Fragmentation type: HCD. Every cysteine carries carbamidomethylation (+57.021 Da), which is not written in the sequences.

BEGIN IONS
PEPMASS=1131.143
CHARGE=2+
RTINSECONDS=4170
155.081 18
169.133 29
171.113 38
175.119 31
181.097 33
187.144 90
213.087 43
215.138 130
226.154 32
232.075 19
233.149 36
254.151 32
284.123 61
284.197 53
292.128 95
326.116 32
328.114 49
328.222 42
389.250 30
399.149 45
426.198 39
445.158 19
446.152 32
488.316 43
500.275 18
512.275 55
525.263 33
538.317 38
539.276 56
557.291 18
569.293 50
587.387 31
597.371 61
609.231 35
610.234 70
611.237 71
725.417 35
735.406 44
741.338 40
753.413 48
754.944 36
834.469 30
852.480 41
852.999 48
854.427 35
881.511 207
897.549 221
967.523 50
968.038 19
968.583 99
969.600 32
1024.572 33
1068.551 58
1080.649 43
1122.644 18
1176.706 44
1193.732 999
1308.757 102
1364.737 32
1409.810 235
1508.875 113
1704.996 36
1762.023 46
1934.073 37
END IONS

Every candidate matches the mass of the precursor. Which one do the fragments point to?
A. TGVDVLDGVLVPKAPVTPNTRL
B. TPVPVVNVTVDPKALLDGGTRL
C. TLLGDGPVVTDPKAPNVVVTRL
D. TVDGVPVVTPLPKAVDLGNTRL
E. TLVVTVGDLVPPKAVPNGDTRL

Choose C, TLLGDGPVVTDPKAPNVVVTRL.

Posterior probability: 0.99
Fragment matches:
int(GP)	155.081
int(LG)	171.113
a2	187.144
int(DP)	213.087
b2	215.138
int(PK)	226.154
int(GPV)	254.151
int(LLG)	284.197
b3	328.222
y3	389.250
y4	488.316
b5	500.275
b6-H2O	539.276
b6	557.291
y5	587.387
y11++	597.371
a8	725.417
b8-H2O	735.406
b8	753.413
y14++	754.944
b9-H2O	834.469
b9	852.480
y16++	852.999
y17++	881.511
y8	897.549
y9	968.583
b11	1068.551
y11-NH3	1176.706
y11	1193.732
y12	1308.757
b14	1364.737
y13	1409.810
y14	1508.875
y16	1704.996
y17	1762.023
y19	1934.073